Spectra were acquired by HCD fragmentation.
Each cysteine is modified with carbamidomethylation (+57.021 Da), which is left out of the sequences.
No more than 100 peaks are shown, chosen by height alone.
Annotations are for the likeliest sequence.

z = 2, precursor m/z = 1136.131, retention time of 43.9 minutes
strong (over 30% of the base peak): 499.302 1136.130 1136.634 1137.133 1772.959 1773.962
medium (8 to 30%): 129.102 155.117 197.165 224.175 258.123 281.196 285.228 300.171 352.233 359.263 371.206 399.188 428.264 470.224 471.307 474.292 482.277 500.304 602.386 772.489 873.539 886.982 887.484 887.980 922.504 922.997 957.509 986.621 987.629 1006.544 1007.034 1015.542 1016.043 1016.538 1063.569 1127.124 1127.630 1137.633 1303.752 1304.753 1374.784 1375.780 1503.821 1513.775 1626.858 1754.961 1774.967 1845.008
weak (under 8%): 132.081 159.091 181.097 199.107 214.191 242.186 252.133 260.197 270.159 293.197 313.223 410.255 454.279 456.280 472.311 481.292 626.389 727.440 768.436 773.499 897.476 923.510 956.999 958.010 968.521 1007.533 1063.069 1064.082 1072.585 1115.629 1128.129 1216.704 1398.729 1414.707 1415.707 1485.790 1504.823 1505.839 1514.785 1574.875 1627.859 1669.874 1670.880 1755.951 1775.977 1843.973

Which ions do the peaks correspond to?
y1-H2O (129.102); imm W (159.091); internal PT-H2O (181.097); internal PT (199.107); a2 (214.191); b2-H2O (224.175); b2 (242.186); internal WA (258.123); y2 (260.197); internal IW (300.171); y3 (359.263); internal IWA (371.206); internal PTAE (399.188); b3-H2O (410.255); b3 (428.264); y4-H2O (456.280); internal PTAEA (470.224); a4 (471.307); a4 M+1 (472.311); y4 (474.292); b4-H2O (481.292); b4-NH3 (482.277); b4 (499.302); b4 M+1 (500.304); y5 (602.386); b7 (768.436); y7 (772.489); y7 M+1 (773.499); y8 (873.539); y17(2+) (886.982); y17(2+) M+1 (887.484); y17(2+) M+2 (887.980); b8 (897.476); y18(2+) (922.504); b18(2+) (956.999); b9 (968.521); y9 (986.621); y9 M+1 (987.629); b19(2+) (1006.544); y19-NH3(2+) (1007.034); y19-NH3(2+) M+1 (1007.533); y19(2+) (1015.542); y19(2+) M+1 (1016.043); y19(2+) M+2 (1016.538); b20(2+) (1063.069); b20(2+) M+1 (1063.569); precursor-H2O(2+) (1127.124); precursor-NH3(2+) (1127.630); precursor-NH3(2+) M+1 (1128.129); precursor(2+) (1136.130); precursor(2+) M+1 (1136.634); precursor(2+) M+2 (1137.133); precursor(2+) M+3 (1137.633); y11 (1216.704); y12 (1303.752); y12 M+1 (1304.753); y13 (1374.784); y13 M+1 (1375.780); b13 (1398.729); y14-H2O (1485.790); y14 (1503.821); y14 M+1 (1504.823); y14 M+2 (1505.839); y15 (1574.875); b16 (1669.874); b16 M+1 (1670.880); y17-H2O (1754.961); y17-H2O M+1 (1755.951); y17 (1772.959); y17 M+1 (1773.962); y17 M+2 (1774.967); y17 M+3 (1775.977); y18 (1843.973)

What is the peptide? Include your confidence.
KIWAPTAEASTELTGLKDVIK
Confidence: 99%

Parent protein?
DDB1- and CUL4-associated factor 8 (DCAF8, Q5TAQ9), residues 503 to 523.

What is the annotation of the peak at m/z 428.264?
m/z 428.264 is b3: the first 3 residues (KIW), charge 1+.